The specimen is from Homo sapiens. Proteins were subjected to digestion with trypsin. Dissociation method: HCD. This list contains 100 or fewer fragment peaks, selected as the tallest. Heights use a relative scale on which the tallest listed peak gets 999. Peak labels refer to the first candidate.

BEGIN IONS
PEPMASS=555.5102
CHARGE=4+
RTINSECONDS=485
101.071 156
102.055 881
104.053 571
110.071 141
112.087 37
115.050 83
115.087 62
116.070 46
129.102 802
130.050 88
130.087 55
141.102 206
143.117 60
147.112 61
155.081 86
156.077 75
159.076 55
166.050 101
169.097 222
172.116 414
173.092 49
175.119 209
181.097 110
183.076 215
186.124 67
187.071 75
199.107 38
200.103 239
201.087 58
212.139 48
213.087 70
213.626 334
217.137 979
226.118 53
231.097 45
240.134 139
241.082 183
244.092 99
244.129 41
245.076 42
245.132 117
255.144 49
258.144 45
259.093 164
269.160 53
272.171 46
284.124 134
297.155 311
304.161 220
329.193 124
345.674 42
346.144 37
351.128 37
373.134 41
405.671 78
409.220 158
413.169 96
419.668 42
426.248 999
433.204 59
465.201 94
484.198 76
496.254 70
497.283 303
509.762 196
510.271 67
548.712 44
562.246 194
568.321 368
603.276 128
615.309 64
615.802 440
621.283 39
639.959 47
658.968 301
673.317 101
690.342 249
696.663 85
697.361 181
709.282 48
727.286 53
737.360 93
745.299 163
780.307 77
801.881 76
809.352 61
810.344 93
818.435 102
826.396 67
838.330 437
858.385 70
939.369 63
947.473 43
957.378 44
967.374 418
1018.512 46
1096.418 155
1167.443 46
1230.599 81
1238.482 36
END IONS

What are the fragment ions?
y1 +R (175.12), y2 +E (304.16), y3 +E (433.20), y4 +E (562.25), y5 +K (690.34), y5 2+ (345.67), y6 +K (818.44), y7 +Q(+0.98) (947.47), y8 +A (1018.51), y8 2+ (509.76), y10 +PD (1230.60), y10 2+ (615.80), y11 2+ +D (673.32), y12 2+ +K (737.36), y13 2+ +E (801.88), y16 3+ +GEE (639.96), y17 3+ +G (658.97), y18 3+ +L (696.66), b2 +ML (245.13), a2 (217.14), internal GGE (244.09), internal PDA (284.12), internal GGEE (373.13), internal PDAQ(+0.98) (413.17), Imm-E (102.06), Imm-M (104.05), Imm-R-NH3 (112.09)

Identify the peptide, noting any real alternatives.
{"MLGGEEEKDPDAQ(+0.98)KKEEER": "99%"}

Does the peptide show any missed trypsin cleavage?
Yes: after K8, K14 and K15 (3 in all).

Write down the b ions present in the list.
b2.

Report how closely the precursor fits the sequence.
Referenced to the computed m/z of 555.5088, the error is +2.6 ppm.

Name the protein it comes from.
Complexin-2 (CPLX2, Q6PUV4), residues 19 to 37.